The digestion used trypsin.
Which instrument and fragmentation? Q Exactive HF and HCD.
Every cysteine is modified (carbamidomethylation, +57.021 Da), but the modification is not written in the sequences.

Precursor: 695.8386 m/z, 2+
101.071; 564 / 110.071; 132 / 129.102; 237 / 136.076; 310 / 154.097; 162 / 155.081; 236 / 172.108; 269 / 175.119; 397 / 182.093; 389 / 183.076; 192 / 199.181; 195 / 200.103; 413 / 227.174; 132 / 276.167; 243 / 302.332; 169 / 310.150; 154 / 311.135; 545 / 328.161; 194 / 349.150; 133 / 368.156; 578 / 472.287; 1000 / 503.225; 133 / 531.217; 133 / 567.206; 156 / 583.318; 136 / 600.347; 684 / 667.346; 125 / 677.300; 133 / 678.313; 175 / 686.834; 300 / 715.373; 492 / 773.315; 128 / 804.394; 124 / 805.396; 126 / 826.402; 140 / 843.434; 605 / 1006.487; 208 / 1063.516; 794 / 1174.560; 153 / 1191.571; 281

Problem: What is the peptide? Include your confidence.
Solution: QAQGYQDQPVTR (near certain)

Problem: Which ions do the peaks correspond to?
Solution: 101.071 -> a1; 136.076 -> imm Y; 172.108 -> a2; 175.119 -> y1; 182.093 -> b2-H2O; 183.076 -> b2-NH3; 200.103 -> b2; 276.167 -> y2; 310.150 -> b3-H2O; 311.135 -> b3-NH3; 328.161 -> b3; 349.150 -> int(QGY); 368.156 -> b4-NH3; 472.287 -> y4; 531.217 -> b5-NH3; 583.318 -> y5-NH3; 600.347 -> y5; 686.834 -> prec-H2O 2+; 715.373 -> y6; 773.315 -> b7-H2O; 826.402 -> y7-NH3; 843.434 -> y7; 1006.487 -> y8; 1063.516 -> y9; 1191.571 -> y10

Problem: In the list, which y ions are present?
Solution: y1, y2, y4, y5, y6, y7, y8, y9 and y10.

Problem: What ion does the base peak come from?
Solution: The peak at m/z 472.287 comes from y4, that is, the last 4 residues (PVTR), charge 1+.

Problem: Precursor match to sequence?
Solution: The theoretical m/z is 695.8391, which gives an error of -0.8 ppm.